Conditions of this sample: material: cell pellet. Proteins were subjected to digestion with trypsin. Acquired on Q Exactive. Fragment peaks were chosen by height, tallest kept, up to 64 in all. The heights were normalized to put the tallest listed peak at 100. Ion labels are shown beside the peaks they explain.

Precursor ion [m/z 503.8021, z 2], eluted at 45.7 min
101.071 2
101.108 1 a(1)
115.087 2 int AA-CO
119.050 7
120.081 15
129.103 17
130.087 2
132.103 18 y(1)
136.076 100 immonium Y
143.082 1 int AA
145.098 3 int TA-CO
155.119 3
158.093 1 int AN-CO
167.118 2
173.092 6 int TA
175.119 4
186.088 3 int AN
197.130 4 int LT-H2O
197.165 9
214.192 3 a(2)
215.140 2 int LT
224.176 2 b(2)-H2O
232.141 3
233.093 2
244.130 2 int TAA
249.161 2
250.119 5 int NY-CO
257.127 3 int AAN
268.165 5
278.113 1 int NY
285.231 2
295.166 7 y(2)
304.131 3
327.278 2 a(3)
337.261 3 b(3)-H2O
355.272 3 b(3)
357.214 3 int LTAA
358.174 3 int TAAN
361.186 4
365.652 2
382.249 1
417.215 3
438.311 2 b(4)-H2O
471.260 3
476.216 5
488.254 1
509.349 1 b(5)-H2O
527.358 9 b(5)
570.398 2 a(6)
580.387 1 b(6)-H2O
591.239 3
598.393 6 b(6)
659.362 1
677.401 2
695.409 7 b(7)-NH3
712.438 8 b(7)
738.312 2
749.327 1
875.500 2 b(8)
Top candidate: KILTAANYI, probability 99%
Monoisotopic mass: 1005.5859 Da | Precursor error: +3.7 ppm | Bonds covered: 5 of 8 | From protein: Glycine reductase (HMPREF9195_01245, A0AA87NS86) | Residues: 374-382 | Measured neutral mass: 1005.590 Da | Stretches of unproven order: K1-L3, T4-A5